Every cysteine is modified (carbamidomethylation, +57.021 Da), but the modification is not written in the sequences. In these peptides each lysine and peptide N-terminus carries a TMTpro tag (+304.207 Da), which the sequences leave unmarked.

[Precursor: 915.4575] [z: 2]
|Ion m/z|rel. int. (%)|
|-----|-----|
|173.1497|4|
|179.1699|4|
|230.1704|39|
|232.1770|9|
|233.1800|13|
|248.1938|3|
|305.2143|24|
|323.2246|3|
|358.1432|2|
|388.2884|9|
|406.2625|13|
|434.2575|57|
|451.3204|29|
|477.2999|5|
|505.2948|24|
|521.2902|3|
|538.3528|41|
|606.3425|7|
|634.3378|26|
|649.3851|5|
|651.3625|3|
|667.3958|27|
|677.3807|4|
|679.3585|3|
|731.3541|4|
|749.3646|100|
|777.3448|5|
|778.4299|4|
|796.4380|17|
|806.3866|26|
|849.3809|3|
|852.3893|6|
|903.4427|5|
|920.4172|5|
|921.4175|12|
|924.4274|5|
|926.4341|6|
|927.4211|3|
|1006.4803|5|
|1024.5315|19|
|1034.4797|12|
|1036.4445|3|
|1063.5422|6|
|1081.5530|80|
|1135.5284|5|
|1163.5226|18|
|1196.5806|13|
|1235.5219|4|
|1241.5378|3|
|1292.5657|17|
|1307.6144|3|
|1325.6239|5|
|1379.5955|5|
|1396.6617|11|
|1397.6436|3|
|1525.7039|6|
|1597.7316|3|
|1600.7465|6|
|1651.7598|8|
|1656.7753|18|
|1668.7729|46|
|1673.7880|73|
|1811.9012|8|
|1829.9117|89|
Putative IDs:
1. EAEDGPMEESK 99%
Modifications: only the fixed ones | Theoretical neutral mass: 1828.9010 Da | Bond coverage: 10 of 10 | Observed mass: 1828.900 Da
Fragment matches: b4 (749.3646), precursor (1829.9117), y7 (1081.5530), b1 (434.2575), y2 (538.3528), y1 (451.3204), y3 (667.3958), b5 (806.3866), b3 (634.3378), whole tag (305.2143), b2 (505.2948), y6 (1024.5315), b8 (1163.5226), y4 (796.4380), b9 (1292.5657), y8 (1196.5806), a1 (406.2625), b7 (1034.4797), y10 (1396.6617), a3 (606.3425), y7-H2O (1063.5422), b10 (1379.5955), y9 (1325.6239), a8 (1135.5284), y3-H2O (649.3851), a7 (1006.4803), b6 (903.4427), a2 (477.2999), y4-H2O (778.4299), b4-H2O (731.3541), y9-H2O (1307.6144), internal PME (358.1432)

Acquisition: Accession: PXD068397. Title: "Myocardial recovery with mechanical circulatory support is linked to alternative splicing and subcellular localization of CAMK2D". The sample was sourced from Homo sapiens. Enzyme used for proteolysis: trypsin. Measured on Q Exactive HF-X. The peak lists were processed by MaxQuant, which moves fragments of known charge to their 1+ m/z.